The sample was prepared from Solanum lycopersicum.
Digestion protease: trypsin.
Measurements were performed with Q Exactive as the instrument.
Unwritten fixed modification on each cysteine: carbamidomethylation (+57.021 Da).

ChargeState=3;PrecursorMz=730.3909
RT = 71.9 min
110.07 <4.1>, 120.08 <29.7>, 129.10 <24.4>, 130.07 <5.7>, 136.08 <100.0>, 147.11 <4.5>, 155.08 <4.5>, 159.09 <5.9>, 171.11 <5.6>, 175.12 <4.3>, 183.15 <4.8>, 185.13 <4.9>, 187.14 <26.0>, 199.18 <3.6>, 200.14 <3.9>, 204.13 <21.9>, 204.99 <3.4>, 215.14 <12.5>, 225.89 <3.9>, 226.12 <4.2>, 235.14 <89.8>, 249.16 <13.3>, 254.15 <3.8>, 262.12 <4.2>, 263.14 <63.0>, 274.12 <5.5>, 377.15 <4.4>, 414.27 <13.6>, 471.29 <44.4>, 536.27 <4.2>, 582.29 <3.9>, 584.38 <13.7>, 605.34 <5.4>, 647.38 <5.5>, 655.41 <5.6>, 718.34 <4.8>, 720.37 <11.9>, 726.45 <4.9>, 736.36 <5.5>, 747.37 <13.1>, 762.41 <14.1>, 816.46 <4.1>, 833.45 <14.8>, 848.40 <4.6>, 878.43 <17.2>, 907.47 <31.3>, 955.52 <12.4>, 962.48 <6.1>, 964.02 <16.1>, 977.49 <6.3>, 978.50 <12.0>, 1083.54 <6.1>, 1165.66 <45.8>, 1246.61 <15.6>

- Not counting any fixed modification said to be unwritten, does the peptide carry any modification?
  No, nothing to report.

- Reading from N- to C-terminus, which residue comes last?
  Residue: lysine (K).

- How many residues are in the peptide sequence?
  Its length is 21 residues.

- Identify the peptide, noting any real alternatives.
  VYIGSFNDKPINDAAIGPIGK - high, 99%

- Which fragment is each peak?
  {"136.08": "Imm-Y", "235.14": "a2", "263.14": "b2", "1165.66": "y12", "471.29": "y5", "907.47": "y18^2", "120.08": "Imm-F", "129.10": "y1-18", "204.13": "y2", "964.02": "y19^2", "584.38": "y6", "414.27": "y4", "955.52": "y10", "171.11": "internal IG", "655.41": "y7", "647.38": "y13^2", "185.13": "internal AI", "726.45": "y8", "147.11": "y1", "155.08": "internal GP", "377.15": "internal FND", "262.12": "internal FN", "582.29": "internal PINDAA"}

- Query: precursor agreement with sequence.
  A theoretical m/z of 730.3915 puts the error at -0.9 ppm.

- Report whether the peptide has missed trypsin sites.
  None present.